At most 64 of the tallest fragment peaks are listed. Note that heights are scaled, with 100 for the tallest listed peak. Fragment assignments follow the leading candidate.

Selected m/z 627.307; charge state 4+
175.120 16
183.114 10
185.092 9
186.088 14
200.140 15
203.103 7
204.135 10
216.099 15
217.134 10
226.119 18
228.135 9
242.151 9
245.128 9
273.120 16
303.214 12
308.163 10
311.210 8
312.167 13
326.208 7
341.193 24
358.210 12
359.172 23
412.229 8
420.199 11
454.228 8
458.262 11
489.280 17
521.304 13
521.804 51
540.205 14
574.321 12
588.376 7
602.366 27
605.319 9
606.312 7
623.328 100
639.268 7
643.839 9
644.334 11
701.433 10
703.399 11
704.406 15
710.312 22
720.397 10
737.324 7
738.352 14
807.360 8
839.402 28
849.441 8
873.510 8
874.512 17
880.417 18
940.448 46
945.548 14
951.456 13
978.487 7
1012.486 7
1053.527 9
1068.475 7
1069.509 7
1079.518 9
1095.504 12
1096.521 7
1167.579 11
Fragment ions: 204.135 y2; 341.193 y3; 412.229 y4; 623.328 y6; 312.167 y6^2+; 738.352 y7; 839.402 y8; 420.199 y8^2+; 940.448 y9; 1053.527 y10; 1167.579 y11; 216.099 b3; 273.120 b4; 1095.504 b12; 186.088 int(GAG); 242.151 int(AGL); 359.172 int(PFN)
Peptide call: SGAGLAVHTGEDPFNITTDPNAHGK 50% or SGAGIAVHTGEDPFNITTDPNAHGK 50%

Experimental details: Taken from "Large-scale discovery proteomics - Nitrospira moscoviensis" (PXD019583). The specimen is from Nitrospira moscoviensis. Experimental condition: strain: M-1; genome: NZ_CP011801.1; material: cells; medium: NOB mineral salts medium with nitrite; setting: membrane bioreactor, steady state; extract: membrane protein fraction (DDM solubilised). Enzyme used for proteolysis: trypsin. Run on Q Exactive.